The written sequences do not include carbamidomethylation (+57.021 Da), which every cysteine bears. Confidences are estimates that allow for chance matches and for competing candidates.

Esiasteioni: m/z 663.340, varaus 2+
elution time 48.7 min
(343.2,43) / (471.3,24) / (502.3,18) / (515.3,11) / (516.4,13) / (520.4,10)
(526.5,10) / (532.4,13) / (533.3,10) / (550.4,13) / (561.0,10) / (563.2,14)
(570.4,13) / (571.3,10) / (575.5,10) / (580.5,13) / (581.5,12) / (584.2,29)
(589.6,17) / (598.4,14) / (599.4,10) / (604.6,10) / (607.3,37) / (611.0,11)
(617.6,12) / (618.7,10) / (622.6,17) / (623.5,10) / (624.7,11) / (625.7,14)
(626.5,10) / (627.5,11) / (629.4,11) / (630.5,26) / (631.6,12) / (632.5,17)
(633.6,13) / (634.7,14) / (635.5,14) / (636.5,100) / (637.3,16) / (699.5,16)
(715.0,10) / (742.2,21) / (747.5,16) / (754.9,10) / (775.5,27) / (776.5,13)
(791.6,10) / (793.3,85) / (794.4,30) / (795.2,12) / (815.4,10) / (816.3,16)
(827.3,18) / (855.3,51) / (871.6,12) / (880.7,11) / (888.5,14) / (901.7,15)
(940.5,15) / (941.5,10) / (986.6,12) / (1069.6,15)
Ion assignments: y(3) 343.2, y(4) 471.3, y(5) 584.2, b(6) 742.2, y(7) 827.3, b(7) 855.3
ID: [Formyl]-ELVEQDIQPAR
How sure: 0.25
Other contenders: other (confidence 0.75)
Precursor neutral mass: 1324.665 Da

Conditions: The study covers Mus musculus and Rattus norvegicus. Experimental condition: material: brain membrane fraction; treatment: affinity purification with anti-GBRA1; method: Orbitrap Elite, CID top10. The proteins underwent trypsin digestion. Low-resolution MS/MS; allow 0.5 m/z on fragment masses.